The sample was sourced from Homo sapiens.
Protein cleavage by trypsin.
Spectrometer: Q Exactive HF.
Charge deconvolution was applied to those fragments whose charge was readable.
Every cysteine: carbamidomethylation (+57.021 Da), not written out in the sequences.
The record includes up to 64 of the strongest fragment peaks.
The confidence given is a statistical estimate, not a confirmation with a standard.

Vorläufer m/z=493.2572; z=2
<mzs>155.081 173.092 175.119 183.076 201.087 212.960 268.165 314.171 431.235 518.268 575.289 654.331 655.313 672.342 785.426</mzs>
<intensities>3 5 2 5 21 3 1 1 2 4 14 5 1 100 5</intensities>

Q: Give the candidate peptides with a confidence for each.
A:
#1 EALPGSGQAR [0.99]

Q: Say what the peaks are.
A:
175.12  y1
431.24  y4
518.27  y5
575.29  y6
672.34  y7
785.43  y8
201.09  b2
314.17  b3
654.33  y7-18
655.31  y7-17
183.08  b2-18
173.09  a2
155.08  internal-PG
268.17  internal-LPG

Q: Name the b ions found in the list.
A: b2 and b3.